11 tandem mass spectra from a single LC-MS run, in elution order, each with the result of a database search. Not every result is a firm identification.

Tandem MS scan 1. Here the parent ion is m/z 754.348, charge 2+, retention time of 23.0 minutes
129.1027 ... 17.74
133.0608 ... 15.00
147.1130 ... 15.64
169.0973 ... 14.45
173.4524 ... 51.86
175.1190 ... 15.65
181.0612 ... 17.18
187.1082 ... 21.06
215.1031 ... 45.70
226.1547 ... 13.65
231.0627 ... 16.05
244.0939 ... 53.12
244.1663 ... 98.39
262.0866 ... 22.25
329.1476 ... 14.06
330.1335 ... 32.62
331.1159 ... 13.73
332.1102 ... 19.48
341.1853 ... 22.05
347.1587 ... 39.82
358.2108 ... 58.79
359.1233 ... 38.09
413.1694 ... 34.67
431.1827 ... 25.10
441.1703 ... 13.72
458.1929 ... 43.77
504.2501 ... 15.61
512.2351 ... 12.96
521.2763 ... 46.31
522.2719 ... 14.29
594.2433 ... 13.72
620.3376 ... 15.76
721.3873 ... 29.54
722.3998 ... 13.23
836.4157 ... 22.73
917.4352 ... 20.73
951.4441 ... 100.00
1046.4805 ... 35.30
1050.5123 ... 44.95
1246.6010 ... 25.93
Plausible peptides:
1. VDN(deam)QVDDTVYNPK: 70%
2. VDNQ(deam)VDDTVYNPK: 30%
Same sequence; the site is what is uncertain.
Observed mass: 1506.681 Da
Ion assignments (top candidate):
* 147.1130 = y1+
* 244.1663 = y2+
* 358.2108 = y3+
* 521.2763 = y4+
* 620.3376 = y5+
* 721.3873 = y6+
* 836.4157 = y7+
* 951.4441 = y8+
* 1050.5123 = y9+
* 215.1031 = b2+
* 330.1335 = b3+
* 458.1929 = b4+
* 129.1027 = y1-H2O+
* 226.1547 = y2-H2O+
* 341.1853 = y3-NH3+
* 504.2501 = y4-NH3+
* 187.1082 = a2+
* 231.0627 = internal-DN(deam)
* 244.0939 = internal-N(deam)Q
* 332.1102 = internal-DDT
* 359.1233 = internal-DN(deam)Q

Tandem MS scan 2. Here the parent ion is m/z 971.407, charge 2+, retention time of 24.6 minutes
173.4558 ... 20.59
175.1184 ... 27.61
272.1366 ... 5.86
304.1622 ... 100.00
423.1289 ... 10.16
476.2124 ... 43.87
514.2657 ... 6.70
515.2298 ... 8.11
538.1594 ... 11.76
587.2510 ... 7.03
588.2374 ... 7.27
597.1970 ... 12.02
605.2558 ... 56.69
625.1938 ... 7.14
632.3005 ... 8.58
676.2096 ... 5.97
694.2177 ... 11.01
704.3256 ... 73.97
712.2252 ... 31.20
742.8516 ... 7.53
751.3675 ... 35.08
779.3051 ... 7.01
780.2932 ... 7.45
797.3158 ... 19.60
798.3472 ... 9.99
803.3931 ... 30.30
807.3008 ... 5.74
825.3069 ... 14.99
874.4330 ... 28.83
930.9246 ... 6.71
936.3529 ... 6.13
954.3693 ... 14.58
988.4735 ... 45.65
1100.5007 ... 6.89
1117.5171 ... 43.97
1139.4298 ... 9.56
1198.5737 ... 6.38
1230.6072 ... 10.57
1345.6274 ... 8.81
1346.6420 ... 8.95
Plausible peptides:
1. SSDC(triox)RDLENAVVEGDER: 85%
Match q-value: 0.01
Observed mass: 1940.799 Da
Ion assignments:
* 175.1184 = y1+
* 304.1622 = y2+
* 476.2124 = y4+
* 605.2558 = y5+
* 704.3256 = y6+
* 803.3931 = y7+
* 874.4330 = y8+
* 988.4735 = y9+
* 1117.5171 = y10+
* 1230.6072 = y11+
* 1345.6274 = y12+
* 751.3675 = y13++
* 597.1970 = b5+
* 712.2252 = b6+
* 825.3069 = b7+
* 1139.4298 = b10+
* 587.2510 = y5-H2O+
* 1100.5007 = y10-NH3+
* 742.8516 = y13-NH3++
* 694.2177 = b6-H2O+
* 807.3008 = b7-H2O+
* 797.3158 = a7+
* 272.1366 = internal-RD
* 423.1289 = internal-DC(triox)R
* 514.2657 = internal-RDLE
* 538.1594 = internal-DC(triox)RD
* 1346.6420 = y12+ iso1

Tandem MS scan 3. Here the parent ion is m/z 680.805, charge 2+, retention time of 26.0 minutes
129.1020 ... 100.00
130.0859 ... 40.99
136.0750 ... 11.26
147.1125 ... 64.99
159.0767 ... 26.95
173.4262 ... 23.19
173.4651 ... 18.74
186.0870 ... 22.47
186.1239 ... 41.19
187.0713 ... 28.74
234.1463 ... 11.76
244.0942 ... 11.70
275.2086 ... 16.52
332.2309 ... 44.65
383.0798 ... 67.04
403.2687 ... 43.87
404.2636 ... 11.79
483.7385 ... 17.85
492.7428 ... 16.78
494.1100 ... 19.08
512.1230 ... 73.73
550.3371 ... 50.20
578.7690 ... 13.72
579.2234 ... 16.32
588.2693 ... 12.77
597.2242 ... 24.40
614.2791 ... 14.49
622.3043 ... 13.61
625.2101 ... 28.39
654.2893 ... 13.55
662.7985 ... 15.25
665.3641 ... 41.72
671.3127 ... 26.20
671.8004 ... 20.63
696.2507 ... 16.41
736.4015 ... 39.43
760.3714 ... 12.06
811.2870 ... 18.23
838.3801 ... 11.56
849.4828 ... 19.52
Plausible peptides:
1. DAGDELADFAGKK plus an aluminium ion in place of three protons (+23.958 Da), site not determined: 90%
Observed mass: 1359.595 Da
Ion assignments:
* 147.1125 = y1+
* 275.2086 = y2+
* 332.2309 = y3+
* 403.2687 = y4+
* 550.3371 = y5+
* 665.3641 = y6+
* 736.4015 = y7+
* 849.4828 = y8+
* 187.0713 = b2+
* 244.0942 = b3+
* 383.0798 = b4+
* 512.1230 = b5+
* 625.2101 = b6+
* 696.2507 = b7+
* 129.1020 = y1-H2O+
* 130.0859 = y1-NH3+
* 578.7690 = y11-H2O++
* 494.1100 = b5-H2O+
* 159.0767 = a2+
* 671.8004 = p-H2O++
* 186.1239 = internal-GK

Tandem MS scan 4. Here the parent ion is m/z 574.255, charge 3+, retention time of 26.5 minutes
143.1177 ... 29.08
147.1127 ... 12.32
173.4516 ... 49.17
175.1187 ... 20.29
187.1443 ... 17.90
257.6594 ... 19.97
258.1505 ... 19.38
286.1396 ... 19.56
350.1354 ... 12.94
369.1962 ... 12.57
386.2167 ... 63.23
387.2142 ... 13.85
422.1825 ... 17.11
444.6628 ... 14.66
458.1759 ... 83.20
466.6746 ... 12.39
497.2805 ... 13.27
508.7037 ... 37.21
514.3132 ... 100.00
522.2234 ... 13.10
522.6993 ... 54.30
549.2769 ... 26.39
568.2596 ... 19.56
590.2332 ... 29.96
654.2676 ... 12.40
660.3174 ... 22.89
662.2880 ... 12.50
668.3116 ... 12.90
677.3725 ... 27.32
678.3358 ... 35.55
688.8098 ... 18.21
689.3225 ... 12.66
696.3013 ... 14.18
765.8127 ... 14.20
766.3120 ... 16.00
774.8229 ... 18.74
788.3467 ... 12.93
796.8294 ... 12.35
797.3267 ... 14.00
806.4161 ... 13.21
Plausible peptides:
1. GDIIFDTDEYPNRK and a calcium ion in place of two protons (+37.947 Da), position not fixed by the fragments: 40%
Observed mass: 1719.743 Da
Ion assignments:
* 147.1127 = y1+
* 514.3132 = y4+
* 257.6594 = y4++
* 677.3725 = y5+
* 806.4161 = y6+
* 286.1396 = b3+
* 497.2805 = y4-NH3+

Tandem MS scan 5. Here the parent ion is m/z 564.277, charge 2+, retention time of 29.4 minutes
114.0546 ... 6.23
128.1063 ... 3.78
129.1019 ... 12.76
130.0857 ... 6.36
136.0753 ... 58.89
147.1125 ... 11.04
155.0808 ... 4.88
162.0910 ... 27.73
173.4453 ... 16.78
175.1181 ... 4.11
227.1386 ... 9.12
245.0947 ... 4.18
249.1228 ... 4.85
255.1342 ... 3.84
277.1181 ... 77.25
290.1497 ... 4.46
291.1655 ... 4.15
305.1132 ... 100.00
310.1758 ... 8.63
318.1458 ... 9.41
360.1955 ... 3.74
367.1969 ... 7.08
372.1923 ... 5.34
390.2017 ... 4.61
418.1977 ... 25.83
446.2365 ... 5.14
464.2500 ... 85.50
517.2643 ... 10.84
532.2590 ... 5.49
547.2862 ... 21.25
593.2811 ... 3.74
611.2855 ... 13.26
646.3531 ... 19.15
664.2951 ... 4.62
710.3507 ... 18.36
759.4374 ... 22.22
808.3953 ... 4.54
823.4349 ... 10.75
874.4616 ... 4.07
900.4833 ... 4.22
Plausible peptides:
1. (+26)-YDIVM(ox)PGYK: 85%
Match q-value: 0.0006
Observed mass: 1126.539 Da
Ion assignments:
* 147.1125 = y1+
* 310.1758 = y2+
* 367.1969 = y3+
* 464.2500 = y4+
* 611.2855 = y5+
* 710.3507 = y6+
* 823.4349 = y7+
* 305.1132 = b2+
* 418.1977 = b3+
* 517.2643 = b4+
* 664.2951 = b5+
* 129.1019 = y1-H2O+
* 130.0857 = y1-NH3+
* 446.2365 = y4-H2O+
* 547.2862 = y5-CH4SO+
* 646.3531 = y6-CH4SO+
* 759.4374 = y7-CH4SO+
* 874.4616 = y8-CH4SO+
* 162.0910 = a1+
* 277.1181 = a2+
* 390.2017 = a3+
* 155.0808 = internal-PG
* 245.0947 = internal-M(ox)P
* 318.1458 = internal-PGY
* 360.1955 = internal-IVM(ox)
* 136.0753 = immonium Y

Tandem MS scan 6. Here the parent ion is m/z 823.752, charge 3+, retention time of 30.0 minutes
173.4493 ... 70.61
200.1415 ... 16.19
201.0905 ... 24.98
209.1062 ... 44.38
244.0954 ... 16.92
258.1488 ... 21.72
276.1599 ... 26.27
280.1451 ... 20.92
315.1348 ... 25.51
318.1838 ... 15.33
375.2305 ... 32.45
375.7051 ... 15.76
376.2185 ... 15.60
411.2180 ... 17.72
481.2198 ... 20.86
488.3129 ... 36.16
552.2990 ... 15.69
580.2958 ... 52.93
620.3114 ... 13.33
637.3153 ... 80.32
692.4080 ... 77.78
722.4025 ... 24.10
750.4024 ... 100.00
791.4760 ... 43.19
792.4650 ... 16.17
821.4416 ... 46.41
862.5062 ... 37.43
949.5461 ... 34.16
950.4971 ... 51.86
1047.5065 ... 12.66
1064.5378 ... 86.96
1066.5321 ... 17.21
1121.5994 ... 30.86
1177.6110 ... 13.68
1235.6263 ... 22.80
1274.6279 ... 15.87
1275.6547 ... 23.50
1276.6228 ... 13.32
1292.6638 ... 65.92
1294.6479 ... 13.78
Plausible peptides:
1. AHASNVGIAENIGNGN(deam)SAVGFLVEK: 75%
2. AHASNVGIAENIGN(deam)GNSAVGFLVEK: 20%
Same sequence; the site is what is uncertain.
Observed mass: 2468.234 Da
Ion assignments (top candidate):
* 276.1599 = y2+
* 375.2305 = y3+
* 488.3129 = y4+
* 692.4080 = y6+
* 791.4760 = y7+
* 862.5062 = y8+
* 949.5461 = y9+
* 1121.5994 = y11+
* 1235.6263 = y12+
* 1292.6638 = y13+
* 209.1062 = b2+
* 280.1451 = b3+
* 481.2198 = b5+
* 637.3153 = b7+
* 750.4024 = b8+
* 375.7051 = b8++
* 821.4416 = b9+
* 411.2180 = b9++
* 950.4971 = b10+
* 1064.5378 = b11+
* 1177.6110 = b12+
* 258.1488 = y2-H2O+
* 552.2990 = y11-H2O++
* 1275.6547 = y13-NH3+
* 1047.5065 = b11-NH3+
* 580.2958 = b12-H2O++
* 722.4025 = a8+
* 201.0905 = internal-AE
* 244.0954 = internal-EN
* 315.1348 = internal-AEN
* 318.1838 = internal-GFL

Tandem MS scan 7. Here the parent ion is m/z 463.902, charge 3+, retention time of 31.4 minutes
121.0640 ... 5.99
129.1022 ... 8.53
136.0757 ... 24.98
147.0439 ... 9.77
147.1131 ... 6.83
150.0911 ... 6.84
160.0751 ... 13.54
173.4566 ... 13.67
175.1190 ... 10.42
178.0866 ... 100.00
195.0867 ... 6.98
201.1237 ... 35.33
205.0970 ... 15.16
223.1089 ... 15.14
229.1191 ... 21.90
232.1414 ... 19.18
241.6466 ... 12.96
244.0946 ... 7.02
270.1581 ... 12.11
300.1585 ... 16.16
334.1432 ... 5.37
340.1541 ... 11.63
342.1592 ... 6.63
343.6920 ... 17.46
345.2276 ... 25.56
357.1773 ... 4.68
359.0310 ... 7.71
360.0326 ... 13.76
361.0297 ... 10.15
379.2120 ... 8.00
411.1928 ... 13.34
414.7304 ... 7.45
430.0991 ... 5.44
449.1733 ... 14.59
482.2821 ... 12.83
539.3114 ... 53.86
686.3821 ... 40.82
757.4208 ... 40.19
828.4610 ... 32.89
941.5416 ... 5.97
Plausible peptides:
1. (ac)-YQDLAAFGHIGR: 90%
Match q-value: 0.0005
Observed mass: 1388.684 Da
Ion assignments:
* 175.1190 = y1+
* 232.1414 = y2+
* 345.2276 = y3+
* 482.2821 = y4+
* 241.6466 = y4++
* 539.3114 = y5+
* 270.1581 = y5++
* 686.3821 = y6+
* 343.6920 = y6++
* 757.4208 = y7+
* 379.2120 = y7++
* 828.4610 = y8+
* 414.7304 = y8++
* 941.5416 = y9+
* 334.1432 = b2+
* 449.1733 = b3+
* 178.0866 = a1+
* 201.1237 = internal-DL-CO
* 205.0970 = internal-FG
* 229.1191 = internal-DL
* 244.0946 = internal-QD
* 300.1585 = internal-DLA
* 342.1592 = internal-FGH
* 357.1773 = internal-QDL
* 136.0757 = immonium Y

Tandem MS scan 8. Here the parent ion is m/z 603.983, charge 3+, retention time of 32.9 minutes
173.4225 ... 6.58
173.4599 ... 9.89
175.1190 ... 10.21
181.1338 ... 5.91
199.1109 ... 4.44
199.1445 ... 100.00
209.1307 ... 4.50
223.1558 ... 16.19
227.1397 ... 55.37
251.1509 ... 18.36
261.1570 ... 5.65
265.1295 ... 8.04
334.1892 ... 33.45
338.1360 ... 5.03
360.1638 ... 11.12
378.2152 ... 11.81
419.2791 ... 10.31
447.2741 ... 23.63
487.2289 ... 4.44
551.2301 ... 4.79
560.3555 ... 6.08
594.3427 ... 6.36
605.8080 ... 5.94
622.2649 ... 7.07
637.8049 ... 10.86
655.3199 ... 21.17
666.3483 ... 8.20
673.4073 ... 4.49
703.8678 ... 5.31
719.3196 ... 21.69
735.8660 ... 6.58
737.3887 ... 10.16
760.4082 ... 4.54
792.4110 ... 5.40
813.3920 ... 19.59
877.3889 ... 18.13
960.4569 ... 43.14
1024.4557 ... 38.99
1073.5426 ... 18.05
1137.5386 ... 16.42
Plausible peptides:
1. (ac)-AIIPVHIFGTPANM(ox)DR: 85%
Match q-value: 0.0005
Observed mass: 1808.927 Da
Ion assignments:
* 175.1190 = y1+
* 551.2301 = y4+
* 622.2649 = y5+
* 719.3196 = y6+
* 360.1638 = y6++
* 877.3889 = y8+
* 1024.4557 = y9+
* 1137.5386 = y10+
* 637.8049 = y11++
* 735.8660 = y13++
* 792.4110 = y14++
* 227.1397 = b2+
* 673.4073 = b6+
* 487.2289 = y4-CH4SO+
* 655.3199 = y6-CH4SO+
* 813.3920 = y8-CH4SO+
* 960.4569 = y9-CH4SO+
* 1073.5426 = y10-CH4SO+
* 605.8080 = y11-CH4SO++
* 703.8678 = y13-CH4SO++
* 760.4082 = y14-CH4SO++
* 209.1307 = b2-H2O+
* 199.1445 = a2+
* 199.1109 = internal-TP
* 223.1558 = internal-HI-CO
* 251.1509 = internal-HI
* 334.1892 = internal-PVH
* 447.2741 = internal-IPVH
* 594.3427 = internal-PVHIF

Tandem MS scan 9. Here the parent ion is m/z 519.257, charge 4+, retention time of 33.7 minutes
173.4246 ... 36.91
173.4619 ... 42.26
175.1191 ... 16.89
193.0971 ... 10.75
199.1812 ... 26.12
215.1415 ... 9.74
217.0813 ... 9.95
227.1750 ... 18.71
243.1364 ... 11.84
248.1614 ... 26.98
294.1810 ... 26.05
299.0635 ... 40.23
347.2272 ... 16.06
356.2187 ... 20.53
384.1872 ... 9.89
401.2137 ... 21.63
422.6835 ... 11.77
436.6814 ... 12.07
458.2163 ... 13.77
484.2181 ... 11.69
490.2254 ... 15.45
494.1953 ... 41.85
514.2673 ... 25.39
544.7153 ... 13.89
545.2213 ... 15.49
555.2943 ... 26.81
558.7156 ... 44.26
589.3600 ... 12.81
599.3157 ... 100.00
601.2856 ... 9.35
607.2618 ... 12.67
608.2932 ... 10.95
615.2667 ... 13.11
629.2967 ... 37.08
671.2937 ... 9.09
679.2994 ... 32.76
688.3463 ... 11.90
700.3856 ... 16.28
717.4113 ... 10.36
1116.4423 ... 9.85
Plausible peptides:
1. SGYGLNLEDELKQLEVTK plus a potassium ion in place of a proton (+37.956 Da), site not determined: 40%
Observed mass: 2072.999 Da
Ion assignments:
* 248.1614 = y2+
* 347.2272 = y3+
* 589.3600 = y5+
* 717.4113 = y6+
* 1116.4423 = b10+
* 679.2994 = b12++
* 700.3856 = y6-NH3+

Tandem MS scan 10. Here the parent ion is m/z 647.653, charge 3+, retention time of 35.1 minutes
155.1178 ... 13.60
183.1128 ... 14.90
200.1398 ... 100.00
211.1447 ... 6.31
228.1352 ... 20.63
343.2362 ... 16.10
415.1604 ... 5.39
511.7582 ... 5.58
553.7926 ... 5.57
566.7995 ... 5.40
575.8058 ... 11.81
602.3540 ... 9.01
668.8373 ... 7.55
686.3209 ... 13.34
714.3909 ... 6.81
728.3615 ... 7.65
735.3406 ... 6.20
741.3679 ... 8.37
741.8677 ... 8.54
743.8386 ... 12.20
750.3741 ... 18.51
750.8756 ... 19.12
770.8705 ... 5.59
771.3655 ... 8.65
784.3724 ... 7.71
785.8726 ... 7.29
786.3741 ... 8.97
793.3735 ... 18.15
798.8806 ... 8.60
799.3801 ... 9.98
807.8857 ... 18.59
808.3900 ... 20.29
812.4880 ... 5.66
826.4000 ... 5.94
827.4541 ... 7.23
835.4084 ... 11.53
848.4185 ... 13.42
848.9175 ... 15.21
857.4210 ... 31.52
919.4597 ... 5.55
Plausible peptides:
1. NIVDYADATILSFHPVK + a calcium ion in place of two protons (+37.947 Da) (site open): 40%
Observed mass: 1939.937 Da
Ion assignments:
* 343.2362 = y3+
* 714.3909 = y6+
* 668.8373 = y12++
* 750.3741 = y13++
* 807.8857 = y14++
* 857.4210 = y15++
* 228.1352 = b2+
* 741.3679 = y13-H2O++
* 741.8677 = y13-NH3++
* 798.8806 = y14-H2O++
* 799.3801 = y14-NH3++
* 848.4185 = y15-H2O++
* 848.9175 = y15-NH3++
* 200.1398 = a2+
* 750.8756 = y13++ iso1
* 808.3900 = y14++ iso1

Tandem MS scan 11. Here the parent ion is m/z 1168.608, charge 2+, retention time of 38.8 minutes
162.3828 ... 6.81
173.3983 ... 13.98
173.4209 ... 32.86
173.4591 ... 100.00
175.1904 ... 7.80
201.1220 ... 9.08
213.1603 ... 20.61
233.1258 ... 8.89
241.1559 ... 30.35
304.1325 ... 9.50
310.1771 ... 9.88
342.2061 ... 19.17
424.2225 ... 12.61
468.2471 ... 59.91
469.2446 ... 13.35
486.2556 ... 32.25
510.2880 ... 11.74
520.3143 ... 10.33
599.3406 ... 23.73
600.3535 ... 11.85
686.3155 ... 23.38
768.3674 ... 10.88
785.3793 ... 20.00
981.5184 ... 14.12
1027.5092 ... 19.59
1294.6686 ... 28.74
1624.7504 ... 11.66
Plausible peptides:
1. (ac)-VVTSGIITDNPGLLEVFDNYK: 90%
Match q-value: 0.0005
Observed mass: 2335.201 Da
Ion assignments:
* 310.1771 = y2+
* 424.2225 = y3+
* 686.3155 = y5+
* 785.3793 = y6+
* 1027.5092 = y8+
* 1294.6686 = y11+
* 241.1559 = b2+
* 342.2061 = b3+
* 486.2556 = b5+
* 599.3406 = b6+
* 468.2471 = b5-H2O+
* 213.1603 = a2+
* 201.1220 = internal-VT

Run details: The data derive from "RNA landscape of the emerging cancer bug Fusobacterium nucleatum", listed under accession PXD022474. Origin (species): Fusobacterium nucleatum subsp. nucleatum ATCC 23726. Proteins alkylated, acetone precipitated and trypsin digested; peptides desalted and analysed by nano LC-MS/MS on an Orbitrap Fusion with PicoView ion source. Sample conditions: strain: ATCC 23726. The proteins had been digested by trypsin. Instrument used: Orbitrap Fusion. Fragmentation used: HCD.